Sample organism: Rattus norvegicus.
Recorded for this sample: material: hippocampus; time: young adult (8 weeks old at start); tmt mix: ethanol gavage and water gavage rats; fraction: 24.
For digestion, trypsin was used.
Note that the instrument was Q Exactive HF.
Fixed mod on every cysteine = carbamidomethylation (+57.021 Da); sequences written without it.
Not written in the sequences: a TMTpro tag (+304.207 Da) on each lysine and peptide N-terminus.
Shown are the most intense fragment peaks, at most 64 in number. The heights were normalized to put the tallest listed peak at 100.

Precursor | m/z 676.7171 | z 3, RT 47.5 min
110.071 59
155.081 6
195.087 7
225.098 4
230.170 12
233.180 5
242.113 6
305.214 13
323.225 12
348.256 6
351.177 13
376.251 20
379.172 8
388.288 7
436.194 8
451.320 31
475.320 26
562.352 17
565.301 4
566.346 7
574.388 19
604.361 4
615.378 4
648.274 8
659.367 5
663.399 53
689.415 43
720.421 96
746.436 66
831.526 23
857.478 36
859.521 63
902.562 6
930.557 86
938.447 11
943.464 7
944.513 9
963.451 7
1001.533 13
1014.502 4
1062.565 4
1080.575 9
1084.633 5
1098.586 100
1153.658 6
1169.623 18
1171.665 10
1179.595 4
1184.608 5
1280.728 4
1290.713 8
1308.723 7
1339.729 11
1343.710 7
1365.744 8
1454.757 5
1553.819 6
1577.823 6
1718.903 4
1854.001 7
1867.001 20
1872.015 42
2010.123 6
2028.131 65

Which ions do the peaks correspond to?
y1 = 451.320, y2 = 566.346, y3 = 663.399, y4 = 720.421, y5 = 857.478, y6 = 944.513, y7 = 1001.533, y8 = 1098.586, y9 = 1169.623, y11 = 1339.729, y12 = 1454.757, y13 = 1553.819, b1 = 376.251, b2 = 475.320, b3 = 574.388, b4 = 689.415, b5 = 746.436, b6 = 859.521, b7 = 930.557, b9 = 1084.633, b10 = 1171.665, b11 = 1308.723, b12 = 1365.744, b14 = 1577.823, y8-H2O = 1080.575, b10-H2O = 1153.658, b11-H2O = 1290.713, a1 = 348.256, a6 = 831.526, a7 = 902.562, a11 = 1280.728, p = 2028.131, int. PG = 155.081, int. HG = 195.087, int. SH = 225.098, int. PGS = 242.113, int. PGSH = 379.172, int. PGSHG = 436.194, immonium H = 110.071, whole tag = 305.214

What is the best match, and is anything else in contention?
* AVVN(deam)GLAPGSHGPDK [99%]

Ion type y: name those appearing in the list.
y1, y2, y3, y4, y5, y6, y7, y8, y9, y11, y12 and y13.

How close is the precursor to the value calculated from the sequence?
We calculate m/z 676.7172, so the error is -0.1 ppm.

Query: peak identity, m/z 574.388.
m/z 574.388 is assigned as b3, that is, the first 3 residues (AVV), charge 1+.

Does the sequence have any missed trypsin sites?
No missed cleavages.